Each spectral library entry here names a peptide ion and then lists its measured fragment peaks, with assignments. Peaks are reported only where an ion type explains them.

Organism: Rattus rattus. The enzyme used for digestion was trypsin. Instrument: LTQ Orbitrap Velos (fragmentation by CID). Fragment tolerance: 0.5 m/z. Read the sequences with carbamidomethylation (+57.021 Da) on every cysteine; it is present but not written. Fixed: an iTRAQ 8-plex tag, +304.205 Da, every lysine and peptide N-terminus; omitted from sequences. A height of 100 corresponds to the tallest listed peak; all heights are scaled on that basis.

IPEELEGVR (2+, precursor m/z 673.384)
* 331.29 : 4 y3
* 390.38 : 8 a1
* 418.36 : 39 b1
* 419.32 : 4 b1+i
* 573.34 : 4 y5
* 702.46 : 4 y6
* 703.49 : 1 y6+i
* 773.51 : 1 b4
* 910.56 : 1 y8-H2O
* 928.55 : 100 y8
* 929.53 : 38 y8+i
* 1015.62 : 2 b6
* 1016.67 : 1 b6+i
Conf.: 99%

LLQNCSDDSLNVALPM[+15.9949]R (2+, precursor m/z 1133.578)
* 390.32 : 21 a1
* 401.31 : 8 y3-H2O
* 402.34 : 23 y3-NH3
* 418.32 : 100 b1
* 531.38 : 21 b2
* 603.47 : 8 y5
* 659.59 : 17 b3
* 1016.65 : 22 y9
* 1135.69 : 9 b7
* 1136.71 : 8 b7+i
* 1250.67 : 35 b8
* 1251.74 : 18 b8+i
* 1493.85 : 7 y13
* 1564.79 : 12 b11
* 1607.95 : 7 y14
* 1664.10 : 12 b12
* 1665.04 : 7 b12+i
* 1735.04 : 19 b13
* 1736.06 : 12 b13+i
* 1848.17 : 25 b14
* 1849.12 : 32 y16
* 1850.14 : 17 y16+i
Conf.: 99%

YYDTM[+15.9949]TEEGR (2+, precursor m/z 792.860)
* 232.12 : 11 y2
* 361.24 : 25 y3
* 440.37 : 12 a1
* 468.32 : 45 b1
* 469.28 : 5 b1+i
* 591.35 : 9 y5
* 603.47 : 12 a2
* 631.45 : 9 b2
* 728.49 : 36 b3-H2O
* 746.49 : 100 b3
* 747.48 : 28 b3+i
* 839.48 : 52 y7
* 840.51 : 19 y7+i
* 954.49 : 6 y8
* 1117.55 : 24 y9
* 1118.58 : 13 y9+i
Conf.: 99%

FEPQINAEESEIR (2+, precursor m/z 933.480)
* 288.27 : 14 y2
* 424.34 : 9 a1
* 452.33 : 32 b1
* 453.27 : 5 b1+i
* 504.27 : 7 y4
* 505.29 : 2 y4+i
* 553.33 : 7 a2
* 581.35 : 35 b2
* 582.35 : 8 b2+i
* 633.28 : 9 y5
* 634.39 : 2 y5+i
* 806.53 : 11 b4
* 807.57 : 3 b4+i
* 833.59 : 4 y7
* 891.68 : 3 a5
* 947.58 : 17 y8
* 948.59 : 7 y8+i
* 1033.67 : 3 b6
* 1060.75 : 5 y9
* 1061.74 : 3 y9+i
* 1171.63 : 3 y10-NH3
* 1188.68 : 2 y10
* 1233.79 : 5 b8
* 1267.84 : 3 y11-H2O
* 1268.84 : 4 y11-NH3
* 1285.73 : 100 y11
* 1286.71 : 57 y11+i
* 1362.79 : 5 b9
* 1363.83 : 4 b9+i
* 1396.78 : 7 y12-H2O
* 1414.81 : 33 y12
* 1415.81 : 14 y12+i
* 1561.90 : 34 b11-NH3
* 1562.87 : 28 b11-NH3+i
* 1578.97 : 6 b11
* 1580.00 : 4 b11+i
Conf.: 99%

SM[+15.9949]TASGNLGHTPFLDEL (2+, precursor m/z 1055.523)
* 689.60 : 20 b11^2
* 733.39 : 100 y6
* 734.47 : 48 y6+i
* 811.63 : 18 b13^2
* 834.47 : 24 y7
* 925.79 : 78 b15^2
* 969.54 : 21 b7
* 970.52 : 13 b7+i
* 971.56 : 14 y8
* 1028.56 : 27 y9
* 1029.58 : 17 y9+i
* 1082.51 : 21 b8
* 1083.54 : 17 b8+i
* 1139.56 : 38 b9
* 1140.53 : 21 b9+i
* 1276.56 : 48 b10
* 1277.65 : 42 b10+i
* 1295.58 : 17 y12-NH3
* 1296.54 : 12 y12-NH3+i
* 1377.55 : 68 b11
* 1378.61 : 65 b11+i
Conf.: 99%

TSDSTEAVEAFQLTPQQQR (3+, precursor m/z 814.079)
* 303.29 : 2 y2
* 431.30 : 3 y3
* 548.50 : 14 b8^2
* 559.35 : 3 y4
* 613.04 : 20 b9^2
* 648.48 : 27 b10^2
* 656.38 : 100 y5
* 657.37 : 32 y5+i
* 722.10 : 19 b11^2
* 757.45 : 53 y6
* 786.03 : 3 b12^2
* 842.73 : 85 b13^2
* 852.48 : 6 y7-H2O
* 870.53 : 16 y7
* 871.54 : 8 y7+i
* 884.23 : 9 b14-H2O^2
* 893.27 : 75 b14^2
* 925.50 : 7 b6
* 926.44 : 3 b6+i
* 932.65 : 2 b15-H2O^2
* 980.56 : 5 y8-H2O
* 981.64 : 3 y8-H2O+i
* 996.53 : 12 b7
* 997.57 : 4 b7+i
* 998.70 : 4 y8
* 999.55 : 2 y8+i
* 1069.75 : 4 b17^2
* 1095.55 : 15 b8
* 1096.60 : 7 b8+i
* 1128.66 : 2 y9-NH3
* 1145.64 : 2 y9
* 1224.54 : 7 b9
* 1225.59 : 4 b9+i
* 1295.58 : 9 b10
* 1296.61 : 5 b10+i
* 1442.60 : 6 b11
* 1443.71 : 5 b11+i
* 1570.68 : 2 b12
Conf.: 99%